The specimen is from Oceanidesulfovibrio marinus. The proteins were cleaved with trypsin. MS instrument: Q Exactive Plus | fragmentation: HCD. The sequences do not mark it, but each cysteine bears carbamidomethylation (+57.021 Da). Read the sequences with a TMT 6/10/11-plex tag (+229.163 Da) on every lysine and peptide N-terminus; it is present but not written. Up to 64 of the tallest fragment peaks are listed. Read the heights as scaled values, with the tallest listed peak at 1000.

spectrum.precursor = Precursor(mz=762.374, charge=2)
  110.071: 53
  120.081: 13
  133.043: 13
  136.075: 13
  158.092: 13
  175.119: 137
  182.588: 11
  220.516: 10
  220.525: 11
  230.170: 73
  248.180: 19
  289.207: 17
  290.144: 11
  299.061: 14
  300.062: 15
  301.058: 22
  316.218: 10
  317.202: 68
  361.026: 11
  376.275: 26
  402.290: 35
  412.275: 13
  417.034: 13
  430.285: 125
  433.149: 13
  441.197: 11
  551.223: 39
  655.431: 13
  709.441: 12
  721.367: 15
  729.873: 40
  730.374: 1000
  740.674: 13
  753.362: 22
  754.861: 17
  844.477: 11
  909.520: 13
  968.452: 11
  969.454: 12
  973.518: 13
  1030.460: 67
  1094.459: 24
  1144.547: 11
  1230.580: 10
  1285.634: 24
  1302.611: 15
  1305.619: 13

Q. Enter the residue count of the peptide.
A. It has 11 residues.

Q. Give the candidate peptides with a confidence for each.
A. SLPM(+15.99)VAETCDR, 98%

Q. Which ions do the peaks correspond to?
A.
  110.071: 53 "none"
  120.081: 13 "none"
  133.043: 13 "immonium C(cam)"
  136.075: 13 "none"
  158.092: 13 "y1-NH3"
  175.119: 137 "y1"
  182.588: 11 "none"
  220.516: 10 "none"
  220.525: 11 "none"
  230.170: 73 "tag ion"
  248.180: 19 "none"
  289.207: 17 "a1"
  290.144: 11 "y2"
  299.061: 14 "none"
  300.062: 15 "none"
  301.058: 22 "none"
  316.218: 10 "none"
  317.202: 68 "b1"
  361.026: 11 "none"
  376.275: 26 "none"
  402.290: 35 "a2"
  412.275: 13 "b2-H2O"
  417.034: 13 "none"
  430.285: 125 "b2"
  433.149: 13 "y3-NH3"
  441.197: 11 "none"
  551.223: 39 "y4"
  655.431: 13 "none"
  709.441: 12 "b5-CH4SO"
  721.367: 15 "none"
  729.873: 40 "none"
  730.374: 1000 "p-CH4SO++"
  740.674: 13 "none"
  753.362: 22 "p-H2O++"
  754.861: 17 "none"
  844.477: 11 "b6"
  909.520: 13 "b7-CH4SO"
  968.452: 11 "none"
  969.454: 12 "none"
  973.518: 13 "b7"
  1030.460: 67 "y9-CH4SO"
  1094.459: 24 "y9"
  1144.547: 11 "none"
  1230.580: 10 "none"
  1285.634: 24 "b10-CH4SO"
  1302.611: 15 "none"
  1305.619: 13 "none"

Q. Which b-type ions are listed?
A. b1, b2, b6 and b7.

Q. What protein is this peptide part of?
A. ABC transporter domain-containing protein (DQK91_05370, A0A6P1ZLV0), residues 210 to 220.